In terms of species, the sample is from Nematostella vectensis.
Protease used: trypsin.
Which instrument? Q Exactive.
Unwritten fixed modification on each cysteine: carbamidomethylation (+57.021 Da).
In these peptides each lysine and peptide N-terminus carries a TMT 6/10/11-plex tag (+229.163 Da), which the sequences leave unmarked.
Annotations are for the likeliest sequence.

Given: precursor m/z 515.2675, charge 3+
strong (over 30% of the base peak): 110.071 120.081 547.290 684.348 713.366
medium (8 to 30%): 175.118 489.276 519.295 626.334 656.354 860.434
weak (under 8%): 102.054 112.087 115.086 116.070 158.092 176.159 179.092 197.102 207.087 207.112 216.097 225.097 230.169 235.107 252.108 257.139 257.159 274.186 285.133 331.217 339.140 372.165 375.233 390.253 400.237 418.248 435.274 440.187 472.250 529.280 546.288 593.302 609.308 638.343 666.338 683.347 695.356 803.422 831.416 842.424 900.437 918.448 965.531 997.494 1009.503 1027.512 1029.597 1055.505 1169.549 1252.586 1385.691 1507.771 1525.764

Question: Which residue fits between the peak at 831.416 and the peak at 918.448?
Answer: Spacing 87.032 -> serine (S), residue mass 87.032.

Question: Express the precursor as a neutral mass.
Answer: 1542.781 Da, found by subtracting 1.00728 from the m/z and multiplying the difference by 3.

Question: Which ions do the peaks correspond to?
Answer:
immonium E 102.054
immonium H 110.071
immonium R-NH3 112.087
immonium F 120.081
y1-NH3 158.092
y1 175.118
int SH-CO 197.102
int SH-H2O 207.087
int FS-CO 207.112
int NT 216.097
int SH 225.097
tag ion 230.169
int FS 235.107
int HN 252.108
int HF-CO 257.139
y2-NH3 257.159
y2 274.186
int HF 285.133
b1 331.217
int SHN 339.140
int HFS 372.165
y3 375.233
a2 390.253
b2-H2O 400.237
b2 418.248
int SHNT 440.187
y4-NH3 472.250
y4 489.276
a3 519.295
b3-H2O 529.280
b3 547.290
y5-NH3 609.308
y5 626.334
a4 656.354
b4-H2O 666.338
b4 684.348
y6-H2O 695.356
y6 713.366
a5 803.422
b5 831.416
y7-H2O 842.424
y7 860.434
b6-H2O 900.437
b6 918.448
y8 997.494
a7 1027.512
b7 1055.505
b8 1169.549
b9-H2O 1252.586

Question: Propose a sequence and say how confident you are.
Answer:
#1 TSEHFSHNTVR, 99%

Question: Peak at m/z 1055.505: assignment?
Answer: m/z 1055.505 is identified as b7, representing the first 7 residues (TSEHFSH), charge 1+.

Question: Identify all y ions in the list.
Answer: y1, y2, y3, y4, y5, y6, y7 and y8.

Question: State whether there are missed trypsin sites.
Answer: Count: 0.

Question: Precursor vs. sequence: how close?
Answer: The theoretical m/z is 515.2653, which gives an error of +4.2 ppm.